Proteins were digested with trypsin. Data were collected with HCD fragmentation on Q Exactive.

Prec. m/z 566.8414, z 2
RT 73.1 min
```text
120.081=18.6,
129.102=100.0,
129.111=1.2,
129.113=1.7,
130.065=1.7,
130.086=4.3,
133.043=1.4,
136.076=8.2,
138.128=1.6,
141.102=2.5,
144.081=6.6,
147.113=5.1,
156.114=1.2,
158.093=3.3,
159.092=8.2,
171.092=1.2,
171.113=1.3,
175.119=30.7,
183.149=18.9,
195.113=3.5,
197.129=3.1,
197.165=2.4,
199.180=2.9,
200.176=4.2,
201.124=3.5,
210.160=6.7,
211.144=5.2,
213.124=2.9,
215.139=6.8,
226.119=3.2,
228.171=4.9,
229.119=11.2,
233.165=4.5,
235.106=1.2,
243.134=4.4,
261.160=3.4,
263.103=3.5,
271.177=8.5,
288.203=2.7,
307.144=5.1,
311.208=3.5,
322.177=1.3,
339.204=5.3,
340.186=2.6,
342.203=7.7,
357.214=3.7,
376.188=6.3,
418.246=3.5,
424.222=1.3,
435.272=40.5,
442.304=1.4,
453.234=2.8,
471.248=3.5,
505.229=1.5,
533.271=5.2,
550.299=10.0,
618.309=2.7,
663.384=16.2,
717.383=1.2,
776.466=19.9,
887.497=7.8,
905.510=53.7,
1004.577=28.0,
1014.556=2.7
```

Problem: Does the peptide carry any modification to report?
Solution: Negative.

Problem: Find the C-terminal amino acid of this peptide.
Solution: Residue: arginine (R).

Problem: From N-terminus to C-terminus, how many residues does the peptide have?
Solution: Residue count: 9.

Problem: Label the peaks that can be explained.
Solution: 175.119: y1 | 288.203: y2 | 435.272: y3 | 550.299: y4 | 663.384: y5 | 776.466: y6 | 905.510: y7 | 1004.577: y8 | 228.171: b2 | 357.214: b3 | 158.093: y1-NH3 | 271.177: y2-NH3 | 418.246: y3-NH3 | 533.271: y4-NH3 | 887.497: y7-H2O | 210.160: b2-H2O | 211.144: b2-NH3 | 339.204: b3-H2O | 340.186: b3-NH3 | 200.176: a2 | 201.124: internal VE-CO | 215.139: internal EI-CO | 229.119: internal VE | 233.165: internal FL-CO | 235.106: internal DF-CO | 243.134: internal EI | 261.160: internal FL | 263.103: internal DF | 342.203: internal VEI | 376.188: internal IDF | 471.248: internal EIID | 120.081: imm F | 129.113: imm R

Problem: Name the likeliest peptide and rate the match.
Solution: KVEIIDFLR, confident

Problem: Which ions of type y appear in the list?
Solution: y1, y2, y3, y4, y5, y6, y7 and y8.

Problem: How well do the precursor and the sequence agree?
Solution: The calculated m/z is 566.8399, so the error is +2.7 ppm.

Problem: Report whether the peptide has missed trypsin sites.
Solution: 1 left uncut: after K1.